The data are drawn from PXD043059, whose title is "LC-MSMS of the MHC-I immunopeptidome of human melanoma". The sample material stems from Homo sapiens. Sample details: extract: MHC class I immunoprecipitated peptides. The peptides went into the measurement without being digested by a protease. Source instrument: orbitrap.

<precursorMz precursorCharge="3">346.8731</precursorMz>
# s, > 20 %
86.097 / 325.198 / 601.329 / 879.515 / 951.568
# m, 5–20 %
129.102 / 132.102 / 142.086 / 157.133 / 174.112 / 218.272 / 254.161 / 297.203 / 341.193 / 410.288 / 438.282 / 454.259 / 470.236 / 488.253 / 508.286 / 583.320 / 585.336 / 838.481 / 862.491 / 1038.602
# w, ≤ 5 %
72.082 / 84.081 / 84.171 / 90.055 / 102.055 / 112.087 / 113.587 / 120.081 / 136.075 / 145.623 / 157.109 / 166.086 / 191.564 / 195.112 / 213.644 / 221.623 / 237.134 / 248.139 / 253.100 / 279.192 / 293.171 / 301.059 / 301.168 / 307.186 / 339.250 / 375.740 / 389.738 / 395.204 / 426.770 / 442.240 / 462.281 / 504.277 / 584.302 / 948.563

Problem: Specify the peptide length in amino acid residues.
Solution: Residues: 9.

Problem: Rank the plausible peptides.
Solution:
* RPALPRSEL 99%

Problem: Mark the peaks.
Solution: 132.102 y1, 504.277 y4, 601.329 y5, 301.168 y5++, 254.161 b2, 325.198 b3, 438.282 b4, 389.738 b7++, 454.259 b8++, 583.320 y5-H2O, 584.302 y5-NH3, 237.134 b2-NH3, 307.186 b3-H2O, 297.203 a3, 410.288 a4, 1038.602 precursor, 341.193 int PRS, 470.236 int PRSE, 86.097 imm(L/I), 102.055 imm(E), 112.087 imm(R-NH3)

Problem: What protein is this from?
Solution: Mitogen-activated protein kinase kinase kinase 14 (MAP3K14, Q99558), residues 218 to 226.

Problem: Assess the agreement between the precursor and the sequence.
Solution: The expected m/z is 346.8733, making the error -0.7 ppm.

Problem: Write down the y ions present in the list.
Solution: y1, y4 and y5.